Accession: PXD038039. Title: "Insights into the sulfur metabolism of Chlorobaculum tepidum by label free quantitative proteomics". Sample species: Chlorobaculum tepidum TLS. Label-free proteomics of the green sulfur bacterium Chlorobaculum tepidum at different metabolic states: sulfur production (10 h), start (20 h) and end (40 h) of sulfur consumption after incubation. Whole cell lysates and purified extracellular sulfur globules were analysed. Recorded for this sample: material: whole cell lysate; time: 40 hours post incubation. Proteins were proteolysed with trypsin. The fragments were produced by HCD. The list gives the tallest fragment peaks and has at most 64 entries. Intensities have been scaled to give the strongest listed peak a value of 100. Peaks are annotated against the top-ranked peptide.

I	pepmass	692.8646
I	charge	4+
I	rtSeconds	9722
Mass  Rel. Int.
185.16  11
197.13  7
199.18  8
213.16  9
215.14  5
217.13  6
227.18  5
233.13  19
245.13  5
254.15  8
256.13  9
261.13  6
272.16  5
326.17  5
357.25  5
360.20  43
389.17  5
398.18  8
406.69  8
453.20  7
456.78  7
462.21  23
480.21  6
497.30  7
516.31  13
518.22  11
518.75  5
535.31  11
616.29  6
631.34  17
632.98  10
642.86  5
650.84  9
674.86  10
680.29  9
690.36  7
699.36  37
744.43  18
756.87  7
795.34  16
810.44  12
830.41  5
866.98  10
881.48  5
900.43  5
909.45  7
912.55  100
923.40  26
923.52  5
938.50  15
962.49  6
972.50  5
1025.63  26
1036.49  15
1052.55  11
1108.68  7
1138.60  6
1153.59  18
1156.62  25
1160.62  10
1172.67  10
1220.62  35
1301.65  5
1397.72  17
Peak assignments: [(535.31, "y5"), (674.86, "y12++"), (810.44, "y15++ +ASI"), (866.98, "y16++ +L"), (923.52, "y17++ +L"), (795.34, "b6"), (398.18, "b6++"), (923.40, "b7 +Q"), (462.21, "b7++"), (1036.49, "b8 +L"), (518.75, "b8++"), (1220.62, "b10 +LA"), (744.43, "y7-H2O"), (1156.62, "y11-CH4SO"), (642.86, "y12-CH4SO++"), (389.17, "b6-H2O++"), (453.20, "b7-H2O++"), (254.15, "internal LAS-H2O"), (272.16, "internal LAS")]
Peptide call: M[Oxidation]TDRFQQLLASIKPVDM[Oxidation]NLTSTVK
P(correct): 90%
Chemical formula: C119H202N32O39S2; Theoretical neutral mass: 2767.4248 Da; Precursor mass error: +1.6 ppm; Matched intensity: 31%; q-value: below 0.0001; Protein: Nicotinate-nucleotide--dimethylbenzimidazole phosphoribosyltransferase (cobT, Q8KDU8); Neutral mass: 2767.429 Da; Residues whose order the peaks leave open: M1-Q6, S11-I12, K13-L19, T20-K24